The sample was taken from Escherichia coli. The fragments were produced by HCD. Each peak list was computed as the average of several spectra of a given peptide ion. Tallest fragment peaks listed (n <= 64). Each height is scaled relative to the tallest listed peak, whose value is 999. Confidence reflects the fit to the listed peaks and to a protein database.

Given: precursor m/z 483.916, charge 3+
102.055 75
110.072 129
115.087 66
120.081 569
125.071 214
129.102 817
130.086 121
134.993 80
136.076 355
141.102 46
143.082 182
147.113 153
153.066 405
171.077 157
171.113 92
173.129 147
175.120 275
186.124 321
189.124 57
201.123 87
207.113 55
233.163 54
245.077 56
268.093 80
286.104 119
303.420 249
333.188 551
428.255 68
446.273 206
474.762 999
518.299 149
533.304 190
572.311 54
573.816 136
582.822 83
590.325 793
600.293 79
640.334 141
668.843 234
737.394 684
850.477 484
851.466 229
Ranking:
#1 [Acetyl]-AGDEGKLFGSIGTR	secure
Mods: acetylation on the N-terminus
Calculated monoisotopic mass: 1448.7260 Da
Intensity explained: 65%
Bond coverage: 11 of 13
Species: Escherichia coli
Assignments:
175.12,y1
333.19,y3
446.27,y4
533.30,y5
590.33,y6
737.39,y7
850.48,y8
518.30,y10 2+
582.82,y11 2+
640.33,y12 2+
668.84,y13 2+
171.08,b2
286.10,b3
428.26,y4-H2O
572.31,y6-H2O
573.82,y11-H2O 2+
153.07,b2-H2O
268.09,b3-H2O
143.08,a2
171.11,internal IG
173.13,internal SI-CO
186.12,internal GK
201.12,internal SI
245.08,internal DE
102.06,immonium E
120.08,immonium F
851.47,y8 isotope